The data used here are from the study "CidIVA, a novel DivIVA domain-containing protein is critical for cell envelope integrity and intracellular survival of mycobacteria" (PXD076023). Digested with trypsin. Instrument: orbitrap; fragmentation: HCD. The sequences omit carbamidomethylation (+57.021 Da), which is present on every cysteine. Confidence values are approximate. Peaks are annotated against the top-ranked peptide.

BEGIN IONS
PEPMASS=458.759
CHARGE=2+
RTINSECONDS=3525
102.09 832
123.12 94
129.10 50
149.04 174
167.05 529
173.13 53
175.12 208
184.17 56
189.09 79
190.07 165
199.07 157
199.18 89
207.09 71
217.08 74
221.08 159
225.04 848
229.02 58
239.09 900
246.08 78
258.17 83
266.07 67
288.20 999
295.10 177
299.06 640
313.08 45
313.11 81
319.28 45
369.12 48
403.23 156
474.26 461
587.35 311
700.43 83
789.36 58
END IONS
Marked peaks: y2 288.20; y4 474.26; y5 587.35; y1 175.12; b2-H2O 199.07; y3 403.23; y6 700.43; a2 189.09; b2 217.08
Ranking:
#1 ESLIADLR (95%)
Mods: none
Calculated monoisotopic mass: 915.5025 Da
Matched intensity: 32%
Order not fixed by the main ion series: E1-S2